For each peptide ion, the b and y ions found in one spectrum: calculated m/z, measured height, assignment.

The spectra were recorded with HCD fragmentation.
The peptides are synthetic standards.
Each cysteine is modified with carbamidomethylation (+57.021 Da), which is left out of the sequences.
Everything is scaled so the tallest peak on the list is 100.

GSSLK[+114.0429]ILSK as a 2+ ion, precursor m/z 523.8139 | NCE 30
145.061 21 b2
147.113 30 y1
232.093 8 b3
234.145 100 y2
345.177 5 b4
347.229 44 y3
351.729 5 y5²⁺
408.271 25 y6²⁺
451.787 54 y7²⁺
460.313 57 y4
495.303 29 y8²⁺
587.315 14 b5
700.399 13 b6
702.451 88 y5
813.483 14 b7
815.535 31 y6
900.515 4 b8
902.567 31 y7

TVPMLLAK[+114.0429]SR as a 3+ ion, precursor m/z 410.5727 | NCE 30
175.119 16 y1
201.123 36 b2
262.151 20 y2
401.251 3 y6²⁺
504.289 31 y3
515.297 22 y8²⁺
575.326 89 y4
688.410 85 y5
801.494 100 y6
932.535 50 y7

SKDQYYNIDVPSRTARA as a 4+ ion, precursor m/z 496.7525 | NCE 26
216.134 3 b2
311.645 2 b5²⁺
331.161 2 b3
362.540 2 y10³⁺
379.717 27 y7²⁺
393.177 2 b6²⁺
429.251 43 y8²⁺
450.198 5 b7²⁺
454.909 1 y12³⁺
459.220 7 b4
486.765 100 y9²⁺
506.740 2 b8²⁺
543.307 34 y10²⁺
600.328 71 y11²⁺
622.283 22 b5
681.860 8 y12²⁺
785.346 5 b6
899.389 9 b7

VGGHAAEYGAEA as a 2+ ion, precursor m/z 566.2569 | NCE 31
219.098 23 y2
290.135 3 y3
311.651 3 b7²⁺
351.178 11 b4
393.182 8 b8²⁺
421.693 18 b9²⁺
422.215 20 b5
457.212 9 b10²⁺
493.252 23 b6
622.294 44 b7
785.358 30 b8
842.379 88 b9
913.416 100 b10
1042.459 6 b11

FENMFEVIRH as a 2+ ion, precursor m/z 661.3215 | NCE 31
156.077 100 y1
277.118 39 b2
312.178 16 y2
391.161 31 b3
425.262 13 y3
523.266 15 y8²⁺
524.330 16 y4
653.373 34 y5
800.441 44 y6
931.482 13 y7
1045.525 30 y8
1166.566 14 b9

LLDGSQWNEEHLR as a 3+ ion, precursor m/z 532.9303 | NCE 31
175.119 27 y1
227.175 36 b2
288.203 25 y2
342.202 6 b3
399.199 3 y6²⁺
425.262 30 y3
492.238 11 y7²⁺
554.305 32 y4
556.268 9 y8²⁺
599.784 15 y9²⁺
628.294 41 y10²⁺
683.347 35 y5
685.808 100 y11²⁺
742.350 28 y12²⁺
797.390 85 y6
983.469 90 y7
1111.528 11 y8
1198.560 2 y9
1255.581 2 y10

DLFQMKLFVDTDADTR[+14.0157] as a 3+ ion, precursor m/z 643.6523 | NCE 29
229.118 49 b2
290.182 83 y2
476.246 40 y4
504.245 17 b4
591.273 62 y5
635.286 12 b5
647.836 12 y11²⁺
692.321 67 y6
713.356 18 y12²⁺
777.385 34 y13²⁺
807.348 100 y7
850.919 66 y14²⁺
876.465 57 b7
906.416 40 y8
1023.533 49 b8
1053.485 41 y9
1166.569 14 y10

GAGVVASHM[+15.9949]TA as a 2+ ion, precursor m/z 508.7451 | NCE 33
129.066 20 b2
186.087 56 b3
191.103 4 y2
285.156 60 b4
338.138 11 y3
366.671 8 y7²⁺
384.224 9 b5
475.197 27 y4
562.229 33 y5
633.266 61 y6
732.334 100 y7
831.403 4 y8
888.424 14 y9

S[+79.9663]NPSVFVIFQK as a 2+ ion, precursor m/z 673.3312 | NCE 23
147.113 12 y1
275.171 5 y2
282.049 9 b2
379.101 4 b3
422.240 33 y3
532.811 100 y9²⁺
535.324 17 y4
634.392 12 y5
781.461 67 y6
880.529 17 y7
967.561 28 y8
1064.614 36 y9